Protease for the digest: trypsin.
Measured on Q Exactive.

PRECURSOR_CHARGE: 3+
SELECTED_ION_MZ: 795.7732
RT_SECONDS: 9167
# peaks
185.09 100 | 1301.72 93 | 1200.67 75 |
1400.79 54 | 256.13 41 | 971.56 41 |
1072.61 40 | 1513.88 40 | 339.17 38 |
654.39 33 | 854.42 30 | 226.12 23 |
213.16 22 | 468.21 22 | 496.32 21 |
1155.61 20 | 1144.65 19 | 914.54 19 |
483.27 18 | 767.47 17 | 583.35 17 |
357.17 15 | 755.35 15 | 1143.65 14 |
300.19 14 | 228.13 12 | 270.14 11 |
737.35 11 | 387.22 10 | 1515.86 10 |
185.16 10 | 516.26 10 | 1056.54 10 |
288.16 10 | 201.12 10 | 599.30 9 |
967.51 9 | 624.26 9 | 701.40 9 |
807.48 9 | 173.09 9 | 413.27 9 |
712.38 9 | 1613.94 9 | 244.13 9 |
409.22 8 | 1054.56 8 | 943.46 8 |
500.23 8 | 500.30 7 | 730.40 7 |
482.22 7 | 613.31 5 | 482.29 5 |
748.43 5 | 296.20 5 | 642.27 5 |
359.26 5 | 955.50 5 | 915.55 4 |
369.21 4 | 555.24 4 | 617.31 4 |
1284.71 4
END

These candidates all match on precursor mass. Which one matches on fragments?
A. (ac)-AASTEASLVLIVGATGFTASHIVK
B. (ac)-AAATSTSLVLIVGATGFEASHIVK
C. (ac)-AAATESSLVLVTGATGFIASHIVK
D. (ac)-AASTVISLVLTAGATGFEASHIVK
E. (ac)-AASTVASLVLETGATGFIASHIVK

Choice C, (ac)-AAATESSLVLVTGATGFIASHIVK. The b and y ion matches total 7 for A, 8 for B, 16 for C, 5 for D and 12 for E.

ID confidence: 99%
Marked peaks:
m/z 173.09: internal AT
m/z 185.09: b2
m/z 185.16: internal LV-CO
m/z 201.12: internal SL
m/z 213.16: internal LV
m/z 226.12: internal AAT-H2O
m/z 228.13: a3
m/z 244.13: internal AAT
m/z 256.13: b3
m/z 270.14: internal SSL-H2O
m/z 288.16: internal SSL
m/z 300.19: internal SLV
m/z 339.17: b4-H2O
m/z 357.17: b4
m/z 359.26: y3
m/z 387.22: internal SSLV
m/z 409.22: internal IASH
m/z 413.27: internal SLVL
m/z 468.21: b5-H2O
m/z 496.32: y4
m/z 555.24: b6-H2O
m/z 583.35: y5
m/z 642.27: b7-H2O
m/z 654.39: y6
m/z 748.43: y15-H2O++
m/z 755.35: b8-H2O
m/z 767.47: y7
m/z 854.42: b9-H2O
m/z 914.54: y8
m/z 967.51: b10-H2O
m/z 971.56: y9
m/z 1072.61: y10
m/z 1143.65: y11
m/z 1144.65: y11 iso1
m/z 1200.67: y12
m/z 1301.72: y13
m/z 1400.79: y14
m/z 1513.88: y15